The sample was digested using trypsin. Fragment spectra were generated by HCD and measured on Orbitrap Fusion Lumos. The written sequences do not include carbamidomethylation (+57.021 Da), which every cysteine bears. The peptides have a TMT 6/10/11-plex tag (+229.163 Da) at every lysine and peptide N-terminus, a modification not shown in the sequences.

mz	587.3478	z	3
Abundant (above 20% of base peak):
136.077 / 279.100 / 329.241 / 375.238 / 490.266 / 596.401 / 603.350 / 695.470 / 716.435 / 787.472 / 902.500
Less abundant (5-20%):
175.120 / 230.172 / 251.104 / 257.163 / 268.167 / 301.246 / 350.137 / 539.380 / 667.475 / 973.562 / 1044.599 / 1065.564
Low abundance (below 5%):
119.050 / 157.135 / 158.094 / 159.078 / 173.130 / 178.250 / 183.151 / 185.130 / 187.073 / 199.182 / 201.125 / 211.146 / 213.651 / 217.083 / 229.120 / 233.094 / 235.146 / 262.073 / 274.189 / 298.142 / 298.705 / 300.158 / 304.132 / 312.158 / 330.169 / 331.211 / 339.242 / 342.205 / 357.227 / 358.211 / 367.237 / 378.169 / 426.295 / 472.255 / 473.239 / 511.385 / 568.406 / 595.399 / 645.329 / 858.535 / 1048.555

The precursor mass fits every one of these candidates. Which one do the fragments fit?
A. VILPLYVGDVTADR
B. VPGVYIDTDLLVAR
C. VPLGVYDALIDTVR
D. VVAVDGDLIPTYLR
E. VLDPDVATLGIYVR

Selected: C, VPLGVYDALIDTVR. b and y ions matched in the spectrum: 2 for A, 7 for B, 17 for C, 2 for D and 3 for E.

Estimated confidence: 0.99
Assignments: 596.40 b4; 136.08 immonium Y; 695.47 b5; 329.24 b1; 603.35 y5; 375.24 y3; 279.10 internal-YD; 490.27 y4; 787.47 y7; 902.50 y8; 716.44 y6; 175.12 y1; 667.48 a5; 973.56 b7; 230.17 cleaved tag; 301.25 a1; 539.38 b3; 1065.56 y9; 350.14 internal-YDA; 1044.60 b8; 251.10 internal-YD-CO; 257.16 y2-NH3; 268.17 internal-PLG; 511.39 a3; 173.13 internal-TV-CO; 426.30 b2; 274.19 y2; 473.24 y4-NH3; 300.16 internal-DAL; 158.09 y1-NH3; 201.13 internal-TV; 157.14 internal-AL-CO; 358.21 y3-NH3; 330.17 internal-IDT; 645.33 internal-PLGVYD; 229.12 internal-ID; 367.24 internal-PLGV; 568.41 a4; 217.08 internal-DT; 312.16 internal-IDT-H2O; 159.08 internal-DA-CO; 378.17 internal-VYD; 858.54 b6; 187.07 internal-DA; 183.15 internal-PL-CO; 357.23 y3-H2O; 342.21 internal-LID; 211.15 internal-PL; 472.26 y4-H2O; 185.13 internal-AL